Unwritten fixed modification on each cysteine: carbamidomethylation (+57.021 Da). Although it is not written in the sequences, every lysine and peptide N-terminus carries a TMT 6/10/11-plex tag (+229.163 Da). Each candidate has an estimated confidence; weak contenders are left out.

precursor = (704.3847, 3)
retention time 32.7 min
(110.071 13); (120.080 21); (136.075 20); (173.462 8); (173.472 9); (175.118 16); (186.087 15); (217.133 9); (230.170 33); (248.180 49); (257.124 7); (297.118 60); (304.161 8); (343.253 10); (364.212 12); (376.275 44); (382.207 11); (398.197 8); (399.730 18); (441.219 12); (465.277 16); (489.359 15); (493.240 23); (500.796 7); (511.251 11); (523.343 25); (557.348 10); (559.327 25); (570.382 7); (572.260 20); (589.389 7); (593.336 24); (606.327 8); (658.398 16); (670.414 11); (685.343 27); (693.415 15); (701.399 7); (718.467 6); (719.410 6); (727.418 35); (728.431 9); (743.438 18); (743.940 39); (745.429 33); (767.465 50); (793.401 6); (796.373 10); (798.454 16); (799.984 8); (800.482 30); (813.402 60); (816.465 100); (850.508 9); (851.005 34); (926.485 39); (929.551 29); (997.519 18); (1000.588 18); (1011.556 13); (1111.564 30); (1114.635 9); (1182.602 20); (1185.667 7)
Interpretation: ITDVSALANAIQIMHER - high
Mods: only the fixed ones; Intensity explained: 48%; Cleavages seen: 15 of 16; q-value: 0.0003; From protein: pyridoxal kinase (CTHT_0061020, G0SF71); Protein's organism: Chaetomium thermophilum; Observed mass: 2110.132 Da
Fragment ions: 110.071: Imm-H, 175.118: y1, 186.087: AN internal, 230.170: intact tag, 257.124: ANA internal, 304.161: y2, 343.253: b1, 398.197: y6-H2O²⁺, 441.219: y3, 559.327: b3, 572.260: y4, 658.398: b4, 685.343: y5, 727.418: b5-H2O, 745.429: b5, 796.373: y6-NH3, 798.454: b6-H2O, 813.402: y6, 816.465: b6, 926.485: y7, 929.551: b7, 997.519: y8, 1000.588: b8, 1111.564: y9, 1114.635: b9, 1182.602: y10, 1185.667: b10

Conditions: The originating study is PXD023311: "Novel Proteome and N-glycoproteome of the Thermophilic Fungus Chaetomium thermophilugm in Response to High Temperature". Sample source (organism): Thermochaetoides thermophila. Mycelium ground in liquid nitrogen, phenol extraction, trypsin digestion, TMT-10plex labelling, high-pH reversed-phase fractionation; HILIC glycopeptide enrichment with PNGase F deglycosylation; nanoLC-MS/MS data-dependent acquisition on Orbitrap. Conditions of this sample: strain: CGMCC 3.17990; material: mycelium; medium: CCM medium; time: 3 days growth; temperature: 30, 50 and 55 °C mixed in one TMT set; fraction: 17. Proteolysis: trypsin. Measured on Q Exactive Plus (HCD).